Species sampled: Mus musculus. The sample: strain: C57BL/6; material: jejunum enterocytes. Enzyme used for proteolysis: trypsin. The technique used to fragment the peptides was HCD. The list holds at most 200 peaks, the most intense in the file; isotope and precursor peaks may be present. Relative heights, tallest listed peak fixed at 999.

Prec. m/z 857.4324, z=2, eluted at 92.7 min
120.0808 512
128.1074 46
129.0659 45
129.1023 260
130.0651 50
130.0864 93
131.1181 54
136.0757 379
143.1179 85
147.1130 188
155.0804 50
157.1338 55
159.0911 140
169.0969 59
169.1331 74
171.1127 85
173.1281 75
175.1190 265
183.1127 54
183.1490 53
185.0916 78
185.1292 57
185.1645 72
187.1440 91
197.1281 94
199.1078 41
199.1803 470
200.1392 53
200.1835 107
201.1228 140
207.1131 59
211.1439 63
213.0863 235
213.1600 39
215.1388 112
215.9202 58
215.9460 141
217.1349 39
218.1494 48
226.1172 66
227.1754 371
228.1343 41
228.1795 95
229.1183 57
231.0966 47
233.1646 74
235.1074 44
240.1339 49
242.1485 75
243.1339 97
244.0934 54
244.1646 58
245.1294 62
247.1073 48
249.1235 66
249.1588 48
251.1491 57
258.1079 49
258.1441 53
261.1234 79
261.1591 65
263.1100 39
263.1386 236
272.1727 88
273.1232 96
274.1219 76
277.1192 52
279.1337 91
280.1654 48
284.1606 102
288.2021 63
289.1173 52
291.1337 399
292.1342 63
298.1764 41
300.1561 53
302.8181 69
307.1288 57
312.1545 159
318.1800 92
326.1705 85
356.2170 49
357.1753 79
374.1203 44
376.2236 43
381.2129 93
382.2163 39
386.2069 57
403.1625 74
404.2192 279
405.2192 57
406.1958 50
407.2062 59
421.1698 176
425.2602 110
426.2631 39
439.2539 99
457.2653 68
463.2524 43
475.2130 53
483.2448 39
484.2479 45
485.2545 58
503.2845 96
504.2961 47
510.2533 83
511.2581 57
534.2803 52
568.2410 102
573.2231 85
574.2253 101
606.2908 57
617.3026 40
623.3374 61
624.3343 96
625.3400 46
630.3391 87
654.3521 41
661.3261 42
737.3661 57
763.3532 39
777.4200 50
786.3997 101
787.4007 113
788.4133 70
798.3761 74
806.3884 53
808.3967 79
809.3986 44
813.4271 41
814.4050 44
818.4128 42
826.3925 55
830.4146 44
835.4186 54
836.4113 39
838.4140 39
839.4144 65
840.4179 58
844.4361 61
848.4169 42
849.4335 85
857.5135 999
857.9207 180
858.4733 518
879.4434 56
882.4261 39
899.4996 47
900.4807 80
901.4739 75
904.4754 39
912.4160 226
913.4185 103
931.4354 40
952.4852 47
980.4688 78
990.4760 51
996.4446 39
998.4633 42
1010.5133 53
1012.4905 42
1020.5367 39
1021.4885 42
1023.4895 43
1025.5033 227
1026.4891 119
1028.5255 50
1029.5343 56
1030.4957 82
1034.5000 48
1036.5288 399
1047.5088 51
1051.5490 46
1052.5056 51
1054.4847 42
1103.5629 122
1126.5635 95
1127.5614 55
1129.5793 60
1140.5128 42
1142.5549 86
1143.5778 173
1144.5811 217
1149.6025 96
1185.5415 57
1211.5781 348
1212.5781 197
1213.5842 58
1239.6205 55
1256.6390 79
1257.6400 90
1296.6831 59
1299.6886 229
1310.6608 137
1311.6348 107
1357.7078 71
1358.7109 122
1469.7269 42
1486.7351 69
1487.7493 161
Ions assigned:
175.1190 y1
288.2021 y2
425.2602 y3
798.3761 y6
912.4160 y7
1025.5033 y8
1211.5781 y9
606.2908 y9++
1310.6608 y10
291.1337 b2
404.2192 b3
503.2845 b4
273.1232 b2-H2O
386.2069 b3-H2O
1028.5255 b8-NH3
263.1386 a2
376.2236 a3
848.4169 parent-H2O++
357.1753 internal INE
374.1203 internal EED
120.0808 F immonium
159.0911 W immonium
292.1342 b2 M+1
405.2192 b3 M+1
426.2631 y3 M+1
913.4185 y7 M+1
1029.5343 b8-NH3 M+1
1212.5781 y9 M+1
1213.5842 y9 M+2
Top candidate: [+42.0106]-TFLVWINEEDHLR, favoured
Neutral mass: 1712.850 Da